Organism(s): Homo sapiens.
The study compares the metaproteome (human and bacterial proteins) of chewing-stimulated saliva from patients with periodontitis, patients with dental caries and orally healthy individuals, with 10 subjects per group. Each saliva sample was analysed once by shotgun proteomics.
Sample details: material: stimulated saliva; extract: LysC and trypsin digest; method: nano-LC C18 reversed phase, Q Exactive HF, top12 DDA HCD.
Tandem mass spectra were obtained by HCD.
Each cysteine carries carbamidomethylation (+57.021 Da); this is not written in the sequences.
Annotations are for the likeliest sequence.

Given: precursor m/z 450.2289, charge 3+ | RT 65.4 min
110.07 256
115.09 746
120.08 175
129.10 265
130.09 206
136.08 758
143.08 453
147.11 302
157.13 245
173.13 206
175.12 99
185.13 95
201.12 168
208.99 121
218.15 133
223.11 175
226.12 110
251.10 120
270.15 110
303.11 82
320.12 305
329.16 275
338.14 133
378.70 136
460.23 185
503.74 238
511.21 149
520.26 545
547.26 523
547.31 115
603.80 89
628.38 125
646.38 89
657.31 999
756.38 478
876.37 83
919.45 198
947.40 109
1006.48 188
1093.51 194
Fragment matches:
  110.07 imm. H
  115.09 a2+
  129.10 y1-H2O+
  130.09 y1-NH3+
  136.08 imm. Y
  143.08 b2+
  147.11 y1+
  157.13 AL-CO internal
  185.13 AL internal
  201.12 y2-NH3+
  218.15 y2+
  223.11 SY-CO internal
  251.10 SY internal
  303.11 ACA internal
  320.12 SSY-H2O internal
  329.16 y6++
  338.14 SSY internal
  378.70 y7++
  460.23 y8++
  503.74 y9++
  520.26 y5+
  547.26 y10++
  603.80 y11++
  657.31 y6+
  756.38 y7+
  919.45 y8+
  1006.48 y9+
  1093.51 y10+
Top candidate: AALSSYVHACAAK 0.99
PTMs: only the fixed ones
Error: +3.2 ppm
Intensity explained: 85%
Backbone bonds with an ion: 9 of 12
Measured neutral mass: 1347.665 Da
Order not shown by the fragments: A9-A11